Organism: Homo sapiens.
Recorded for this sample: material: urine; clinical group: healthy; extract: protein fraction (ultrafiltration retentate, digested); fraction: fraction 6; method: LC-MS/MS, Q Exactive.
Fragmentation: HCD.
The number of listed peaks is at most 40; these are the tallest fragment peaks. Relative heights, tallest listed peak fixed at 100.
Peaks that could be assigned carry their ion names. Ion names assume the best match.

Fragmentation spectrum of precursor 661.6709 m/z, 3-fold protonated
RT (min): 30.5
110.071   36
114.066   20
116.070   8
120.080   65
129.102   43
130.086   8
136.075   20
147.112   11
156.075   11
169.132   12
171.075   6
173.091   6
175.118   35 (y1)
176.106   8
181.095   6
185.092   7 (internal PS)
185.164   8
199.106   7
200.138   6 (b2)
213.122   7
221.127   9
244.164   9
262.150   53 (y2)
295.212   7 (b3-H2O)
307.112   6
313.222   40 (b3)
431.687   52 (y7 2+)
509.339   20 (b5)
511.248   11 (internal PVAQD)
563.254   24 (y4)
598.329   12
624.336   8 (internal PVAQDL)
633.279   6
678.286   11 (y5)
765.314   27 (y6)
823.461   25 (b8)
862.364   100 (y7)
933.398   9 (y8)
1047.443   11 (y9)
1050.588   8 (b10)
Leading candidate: KAIPVAQDLNAPSDWDSR 99%
Theoretical neutral mass: 1981.9858 Da
Mass error: +2.6 ppm
Share of listed intensity explained: 58%
Cleavages seen: 12 of 17
Organism: Homo sapiens
Observed mass: 1981.991 Da